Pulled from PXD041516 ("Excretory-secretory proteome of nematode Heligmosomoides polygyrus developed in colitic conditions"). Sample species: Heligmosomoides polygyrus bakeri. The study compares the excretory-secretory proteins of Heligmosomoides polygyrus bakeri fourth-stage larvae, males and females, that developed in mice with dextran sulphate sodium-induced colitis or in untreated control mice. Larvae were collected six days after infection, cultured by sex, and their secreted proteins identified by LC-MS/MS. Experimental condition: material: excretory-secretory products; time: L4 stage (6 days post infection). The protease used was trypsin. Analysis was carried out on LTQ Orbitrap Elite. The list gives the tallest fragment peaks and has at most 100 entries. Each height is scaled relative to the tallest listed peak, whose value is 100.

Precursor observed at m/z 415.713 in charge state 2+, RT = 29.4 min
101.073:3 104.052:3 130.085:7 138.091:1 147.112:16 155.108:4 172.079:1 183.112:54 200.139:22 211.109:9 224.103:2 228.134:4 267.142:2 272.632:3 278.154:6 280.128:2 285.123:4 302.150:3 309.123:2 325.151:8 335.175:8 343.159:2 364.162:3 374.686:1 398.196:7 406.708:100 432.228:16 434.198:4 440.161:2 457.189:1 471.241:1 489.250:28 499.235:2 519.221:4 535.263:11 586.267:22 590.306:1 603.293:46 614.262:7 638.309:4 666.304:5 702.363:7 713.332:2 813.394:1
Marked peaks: 147.112 (y1 +K) | 278.154 (y2 +M) | 335.175 (y3 +G) | 432.228 (y4 +P) | 489.250 (y5 +G) | 603.293 (y6 +N) | 302.150 (y6²⁺) | 702.363 (y7 +V) | 228.134 (b2 +QV) | 130.085 (y1-NH3) | 586.267 (y6-NH3) | 211.109 (b2-NH3) | 325.151 (b3-NH3) | 535.263 (b6-H2O) | 666.304 (b7-H2O) | 200.139 (a2) | 406.708 (parent-H2O²⁺) | 104.052 (immonium M)
Putative peptide: QVNGPGMK
Probability correct: 0.99
Mods: none; Elemental formula: C34H59N11O11S; Calculated mass: 829.4116 Da; Share of listed intensity explained: 73%; Bonds covered: 7 of 7; Measured neutral mass: 829.411 Da; Order taken from the database: none